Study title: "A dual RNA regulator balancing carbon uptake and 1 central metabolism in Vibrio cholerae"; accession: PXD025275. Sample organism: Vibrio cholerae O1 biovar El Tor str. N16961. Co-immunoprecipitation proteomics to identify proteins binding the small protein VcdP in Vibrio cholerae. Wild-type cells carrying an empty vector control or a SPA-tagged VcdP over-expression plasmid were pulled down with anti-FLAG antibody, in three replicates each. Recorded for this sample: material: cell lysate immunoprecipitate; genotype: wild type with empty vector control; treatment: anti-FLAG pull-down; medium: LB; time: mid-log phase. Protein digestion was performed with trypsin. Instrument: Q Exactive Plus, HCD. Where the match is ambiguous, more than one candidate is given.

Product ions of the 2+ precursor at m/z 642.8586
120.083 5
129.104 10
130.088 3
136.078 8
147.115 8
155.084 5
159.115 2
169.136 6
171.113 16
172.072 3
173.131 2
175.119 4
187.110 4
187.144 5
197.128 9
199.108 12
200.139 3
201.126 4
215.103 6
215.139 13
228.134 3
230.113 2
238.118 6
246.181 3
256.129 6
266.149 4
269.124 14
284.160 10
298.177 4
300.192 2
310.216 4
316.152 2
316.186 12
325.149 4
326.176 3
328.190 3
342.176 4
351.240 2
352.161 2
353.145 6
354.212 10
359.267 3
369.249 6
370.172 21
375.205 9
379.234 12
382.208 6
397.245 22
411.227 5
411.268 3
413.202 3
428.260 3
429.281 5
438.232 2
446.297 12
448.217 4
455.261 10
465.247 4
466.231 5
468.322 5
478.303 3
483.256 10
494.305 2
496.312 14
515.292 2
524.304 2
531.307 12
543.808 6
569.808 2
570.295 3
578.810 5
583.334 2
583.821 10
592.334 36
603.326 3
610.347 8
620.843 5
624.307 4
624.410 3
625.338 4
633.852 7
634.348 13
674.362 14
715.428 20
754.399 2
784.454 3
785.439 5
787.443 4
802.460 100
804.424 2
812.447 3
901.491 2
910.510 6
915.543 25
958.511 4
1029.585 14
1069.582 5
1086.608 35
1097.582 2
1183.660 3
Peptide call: TPGNISAIRPMK [very high, 99%]
PTMs: none
Chemical formula: C55H97N17O16S
Mass error: +0.5 ppm
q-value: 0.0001
Species: Vibrio cholerae
Measured neutral mass: 1283.703 Da
Annotated peaks: 802.460: y7+ | 592.334: y11++ | 1086.608: y10+ | 915.543: y8+ | 370.172: b4+ | 715.428: y6+ | 171.113: a2+ | 269.124: PGN internal | 1029.585: y9+ | 634.348: precursor-NH3++ | 531.307: y4+ | 199.108: b2+ | 455.261: a5+ | 483.256: b5+ | 583.821: y11-NH3++ | 375.205: y3+ | 147.115: y1+ | 633.852: precursor-H2O++ | 382.208: PGNI internal | 910.510: b9+ | 238.118: b3-H2O+ | 543.808: y10++ | 256.129: b3+ | 353.145: b4-NH3+ | 785.439: y7-NH3+ | 466.231: b5-NH3+ | 1069.582: y10-NH3+ | 465.247: b5-H2O+ | 342.176: a4+ | 130.088: y1-NH3+ | 428.260: SAIR internal | 228.134: a3+ | 784.454: y7-H2O+ | 1183.660: y11+ | 172.072: GN internal | 515.292: y9++ | 352.161: b4-H2O+ | 569.808: b11++ | 583.334: y11-H2O++